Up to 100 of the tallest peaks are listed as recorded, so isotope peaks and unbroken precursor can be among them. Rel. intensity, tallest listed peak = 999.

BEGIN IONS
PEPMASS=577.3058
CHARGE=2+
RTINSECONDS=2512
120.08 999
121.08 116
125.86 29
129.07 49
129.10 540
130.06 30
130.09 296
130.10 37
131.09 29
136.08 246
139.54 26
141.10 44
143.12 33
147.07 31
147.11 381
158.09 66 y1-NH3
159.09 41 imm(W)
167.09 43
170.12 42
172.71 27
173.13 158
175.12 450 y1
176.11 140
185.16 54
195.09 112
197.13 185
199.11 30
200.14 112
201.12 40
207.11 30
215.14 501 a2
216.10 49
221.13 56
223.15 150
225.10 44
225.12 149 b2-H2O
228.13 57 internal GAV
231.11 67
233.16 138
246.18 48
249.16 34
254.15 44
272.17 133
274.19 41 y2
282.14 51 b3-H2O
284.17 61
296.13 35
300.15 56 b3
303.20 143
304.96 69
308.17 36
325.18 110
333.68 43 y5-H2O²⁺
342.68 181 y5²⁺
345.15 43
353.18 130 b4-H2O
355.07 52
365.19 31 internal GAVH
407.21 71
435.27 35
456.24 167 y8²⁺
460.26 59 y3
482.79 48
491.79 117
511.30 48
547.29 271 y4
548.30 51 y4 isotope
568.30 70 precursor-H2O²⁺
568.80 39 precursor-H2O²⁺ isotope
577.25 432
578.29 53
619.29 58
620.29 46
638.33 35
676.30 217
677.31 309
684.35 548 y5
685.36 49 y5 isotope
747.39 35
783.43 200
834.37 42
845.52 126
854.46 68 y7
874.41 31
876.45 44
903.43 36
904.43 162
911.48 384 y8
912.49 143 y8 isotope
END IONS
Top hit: ELGAVHSWVR
Reliability: very strong, 99%
Alternative assignments: none close
Modifications: none
Chemical formula: C52H80N16O14
Theoretical neutral mass: 1152.6040 Da
Backbone bonds with an ion: 7 of 9
Species: Mus musculus
Neutral mass: 1152.597 Da
Residues whose order the peaks leave open: E1-L2, A4-V5

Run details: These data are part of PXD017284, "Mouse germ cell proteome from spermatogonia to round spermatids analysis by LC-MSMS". The origin of the sample is Mus musculus. The sample: material: male germ cells; fraction: fraction 3. The proteins underwent trypsin digestion. Instrument and fragmentation method: Q Exactive HF, HCD.